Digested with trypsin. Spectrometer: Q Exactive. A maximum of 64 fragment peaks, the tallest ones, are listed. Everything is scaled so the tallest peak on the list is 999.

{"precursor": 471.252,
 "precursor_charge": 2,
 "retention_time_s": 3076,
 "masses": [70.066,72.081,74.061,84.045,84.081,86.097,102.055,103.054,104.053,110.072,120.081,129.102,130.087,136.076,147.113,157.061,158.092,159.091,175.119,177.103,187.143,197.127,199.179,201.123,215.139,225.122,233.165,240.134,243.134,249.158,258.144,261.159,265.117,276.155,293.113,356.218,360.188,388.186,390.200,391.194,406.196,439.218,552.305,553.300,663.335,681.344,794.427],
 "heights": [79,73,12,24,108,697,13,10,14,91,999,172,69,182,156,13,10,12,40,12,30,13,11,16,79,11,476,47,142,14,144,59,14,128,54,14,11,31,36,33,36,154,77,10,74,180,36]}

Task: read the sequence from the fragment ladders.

Precursor at m/z 471.252 and 2+, hence neutral mass 940.489 Da.

y series, C-terminal residue first, counted from water plus a proton (19.018):
y1 147.113: +128.095 = K
y2 276.155: +129.042 = E
y3 439.218: +163.063 = Y
y4 552.305: +113.087 = L/I
y5 681.344: +129.039 = E
y6 794.427: +113.083 = L/I
Step from the final y ion to the whole peptide (MH+): 147.07 = F

b ions, from the N-terminus, starting at a proton (1.007):
b2 261.159: +260.152 = a gap consistent with F + L/I
b3 390.200: +129.041 = E

Assigned peptide FIELYEK, theoretical mass 940.491 Da. These steps cannot tell L from I.

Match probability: 0.99
Peaks accounted for: 84.045 (imm E-H2O); 84.081 (imm K-NH3); 86.097 (imm L/I); 102.055 (imm E); 120.081 (imm F); 129.102 (y1-H2O); 130.087 (y1-NH3); 136.076 (imm Y); 147.113 (y1); 215.139 (int. IE-CO); 225.122 (int. IE-H2O); 233.165 (a2); 243.134 (int. IE); 258.144 (y2-H2O); 261.159 (b2); 265.117 (int. YE-CO); 276.155 (y2); 293.113 (int. YE); 356.218 (int. IEL); 388.186 (int. ELY-H2O); 390.200 (b3); 406.196 (int. ELY); 439.218 (y3); 552.305 (y4); 663.335 (y5-H2O); 681.344 (y5); 794.427 (y6)